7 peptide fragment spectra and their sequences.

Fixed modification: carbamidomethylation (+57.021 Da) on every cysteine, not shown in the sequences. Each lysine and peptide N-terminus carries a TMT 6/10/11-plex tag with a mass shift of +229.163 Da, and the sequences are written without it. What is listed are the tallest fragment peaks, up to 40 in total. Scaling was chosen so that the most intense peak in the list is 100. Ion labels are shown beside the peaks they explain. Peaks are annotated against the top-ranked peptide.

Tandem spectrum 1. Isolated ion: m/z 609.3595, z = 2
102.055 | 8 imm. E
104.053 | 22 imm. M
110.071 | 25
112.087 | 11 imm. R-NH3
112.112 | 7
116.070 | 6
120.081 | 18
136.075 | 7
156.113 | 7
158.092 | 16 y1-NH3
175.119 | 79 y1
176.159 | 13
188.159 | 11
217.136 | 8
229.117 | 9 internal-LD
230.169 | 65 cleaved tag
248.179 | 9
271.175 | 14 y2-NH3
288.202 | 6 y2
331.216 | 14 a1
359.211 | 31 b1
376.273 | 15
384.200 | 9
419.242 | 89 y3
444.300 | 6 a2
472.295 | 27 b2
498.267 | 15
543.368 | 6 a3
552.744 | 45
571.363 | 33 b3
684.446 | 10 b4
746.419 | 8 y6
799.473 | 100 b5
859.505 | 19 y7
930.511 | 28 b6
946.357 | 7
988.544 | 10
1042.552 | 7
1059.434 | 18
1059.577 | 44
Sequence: ELVLDMIR
Confidence: 99%
Other candidates: none found
Calculated monoisotopic mass: 1216.7052 Da | Error: -0.6 ppm | Taxon: Nematostella vectensis

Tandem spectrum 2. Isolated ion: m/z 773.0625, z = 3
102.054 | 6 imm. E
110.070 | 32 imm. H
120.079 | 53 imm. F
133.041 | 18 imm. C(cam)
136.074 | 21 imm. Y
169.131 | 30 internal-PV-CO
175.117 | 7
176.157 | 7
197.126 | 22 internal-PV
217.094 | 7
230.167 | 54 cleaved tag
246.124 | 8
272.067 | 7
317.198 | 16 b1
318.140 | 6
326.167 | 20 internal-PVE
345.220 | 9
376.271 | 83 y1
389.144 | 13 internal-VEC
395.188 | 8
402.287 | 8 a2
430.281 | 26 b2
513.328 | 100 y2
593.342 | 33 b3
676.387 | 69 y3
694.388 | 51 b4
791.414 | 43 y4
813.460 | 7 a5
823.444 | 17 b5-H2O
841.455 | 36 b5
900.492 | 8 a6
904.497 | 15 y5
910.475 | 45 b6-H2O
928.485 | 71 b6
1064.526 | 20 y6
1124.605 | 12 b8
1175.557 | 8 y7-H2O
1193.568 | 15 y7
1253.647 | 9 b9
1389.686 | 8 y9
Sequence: SIYTFSPVECLDYHK
Confidence: 99%
Other candidates: none found
Calculated monoisotopic mass: 2316.1866 Da | Error: -9.0 ppm | Taxon: Nematostella vectensis

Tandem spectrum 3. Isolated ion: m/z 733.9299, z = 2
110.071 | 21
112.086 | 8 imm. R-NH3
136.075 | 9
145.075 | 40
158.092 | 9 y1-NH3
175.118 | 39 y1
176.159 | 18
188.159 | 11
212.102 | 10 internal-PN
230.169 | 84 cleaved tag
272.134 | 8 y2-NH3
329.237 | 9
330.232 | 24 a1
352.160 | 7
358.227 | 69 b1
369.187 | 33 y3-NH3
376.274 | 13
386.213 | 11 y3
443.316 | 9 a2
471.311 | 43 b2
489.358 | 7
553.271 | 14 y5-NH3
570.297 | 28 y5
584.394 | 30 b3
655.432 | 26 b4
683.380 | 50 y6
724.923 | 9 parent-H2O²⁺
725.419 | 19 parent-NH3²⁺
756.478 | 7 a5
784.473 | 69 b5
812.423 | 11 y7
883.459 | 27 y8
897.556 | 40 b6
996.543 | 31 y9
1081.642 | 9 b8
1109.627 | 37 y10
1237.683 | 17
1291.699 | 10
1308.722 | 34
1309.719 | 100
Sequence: QLLAELPSPNR
Confidence: 99%
Other candidates: none found
Calculated monoisotopic mass: 1465.8456 Da | Error: -0.2 ppm

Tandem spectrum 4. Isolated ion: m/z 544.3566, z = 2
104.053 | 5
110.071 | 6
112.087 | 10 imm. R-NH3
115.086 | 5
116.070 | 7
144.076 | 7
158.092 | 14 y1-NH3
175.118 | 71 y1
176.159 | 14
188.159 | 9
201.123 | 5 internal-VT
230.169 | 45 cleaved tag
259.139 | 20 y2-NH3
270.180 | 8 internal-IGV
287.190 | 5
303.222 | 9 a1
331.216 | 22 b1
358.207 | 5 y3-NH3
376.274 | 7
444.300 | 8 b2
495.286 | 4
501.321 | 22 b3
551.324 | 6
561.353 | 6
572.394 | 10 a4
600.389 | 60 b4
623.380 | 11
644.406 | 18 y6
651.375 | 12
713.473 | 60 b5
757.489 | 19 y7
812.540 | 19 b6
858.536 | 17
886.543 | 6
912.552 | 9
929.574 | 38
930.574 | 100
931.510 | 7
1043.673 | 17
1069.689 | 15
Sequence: TIGVLVTR
Confidence: 99%
Other candidates: none found
Calculated monoisotopic mass: 1086.6964 Da | Error: +2.1 ppm | Taxon: Nematostella vectensis

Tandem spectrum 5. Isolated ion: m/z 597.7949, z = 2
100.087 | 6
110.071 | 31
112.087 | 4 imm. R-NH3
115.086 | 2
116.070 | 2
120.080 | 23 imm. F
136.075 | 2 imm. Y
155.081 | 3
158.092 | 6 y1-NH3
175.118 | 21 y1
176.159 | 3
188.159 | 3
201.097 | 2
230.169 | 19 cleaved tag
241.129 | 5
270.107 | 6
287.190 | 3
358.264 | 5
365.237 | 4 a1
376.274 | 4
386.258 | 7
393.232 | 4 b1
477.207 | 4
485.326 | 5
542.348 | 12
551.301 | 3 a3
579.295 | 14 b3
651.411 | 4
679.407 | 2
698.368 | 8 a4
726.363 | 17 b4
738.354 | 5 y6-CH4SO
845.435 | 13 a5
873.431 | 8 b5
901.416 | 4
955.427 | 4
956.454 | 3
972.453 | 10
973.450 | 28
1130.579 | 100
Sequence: YGEFFM(ox)R
Confidence: 98%
Other candidates: none found
Calculated monoisotopic mass: 1193.5742 Da | Error: +0.9 ppm | Taxon: Nematostella vectensis

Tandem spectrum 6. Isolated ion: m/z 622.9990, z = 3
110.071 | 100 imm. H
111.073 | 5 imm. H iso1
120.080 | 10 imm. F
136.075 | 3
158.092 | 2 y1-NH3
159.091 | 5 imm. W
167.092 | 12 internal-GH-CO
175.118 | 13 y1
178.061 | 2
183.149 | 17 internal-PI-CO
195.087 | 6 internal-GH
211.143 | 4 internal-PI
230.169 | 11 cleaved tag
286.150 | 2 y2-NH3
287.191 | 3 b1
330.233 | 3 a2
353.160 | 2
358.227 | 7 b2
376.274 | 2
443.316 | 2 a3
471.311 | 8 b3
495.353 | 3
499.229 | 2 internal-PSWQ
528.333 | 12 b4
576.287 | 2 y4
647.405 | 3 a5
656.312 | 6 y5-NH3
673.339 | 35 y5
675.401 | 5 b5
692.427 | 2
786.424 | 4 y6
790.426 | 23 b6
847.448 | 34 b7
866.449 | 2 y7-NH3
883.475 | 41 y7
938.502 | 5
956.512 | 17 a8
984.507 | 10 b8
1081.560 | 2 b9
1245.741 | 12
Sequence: GALGFDGHPIPSWQR
Confidence: 99%
Other candidates: none found
Calculated monoisotopic mass: 1865.9740 Da | Error: +0.6 ppm | Taxon: Nematostella vectensis

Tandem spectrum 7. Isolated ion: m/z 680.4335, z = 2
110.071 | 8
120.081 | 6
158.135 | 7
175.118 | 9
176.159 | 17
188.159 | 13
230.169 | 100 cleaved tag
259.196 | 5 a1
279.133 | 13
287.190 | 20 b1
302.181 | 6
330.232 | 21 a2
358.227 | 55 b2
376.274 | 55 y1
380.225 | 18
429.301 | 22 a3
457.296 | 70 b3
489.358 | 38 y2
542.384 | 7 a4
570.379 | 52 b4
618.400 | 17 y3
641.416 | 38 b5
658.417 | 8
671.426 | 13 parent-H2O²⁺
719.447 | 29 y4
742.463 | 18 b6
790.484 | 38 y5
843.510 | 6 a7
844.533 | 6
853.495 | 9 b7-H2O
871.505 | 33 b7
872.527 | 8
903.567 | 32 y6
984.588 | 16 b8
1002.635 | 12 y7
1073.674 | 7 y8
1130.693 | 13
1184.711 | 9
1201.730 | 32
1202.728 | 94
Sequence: GAVLATELK
Confidence: 99%
Other candidates: none found
Calculated monoisotopic mass: 1358.8539 Da | Error: -1.1 ppm | Taxon: Nematostella vectensis

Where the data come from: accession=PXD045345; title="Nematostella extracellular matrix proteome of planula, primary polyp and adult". The sample was obtained from Nematostella vectensis. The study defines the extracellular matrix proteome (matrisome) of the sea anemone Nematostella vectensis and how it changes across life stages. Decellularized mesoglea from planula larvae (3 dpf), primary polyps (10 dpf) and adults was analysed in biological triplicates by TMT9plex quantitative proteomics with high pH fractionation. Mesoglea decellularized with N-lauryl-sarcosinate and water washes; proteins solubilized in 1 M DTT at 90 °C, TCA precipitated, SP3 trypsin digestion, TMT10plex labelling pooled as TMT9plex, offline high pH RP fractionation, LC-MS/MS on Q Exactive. Protease used: trypsin. The instrument used was Q Exactive.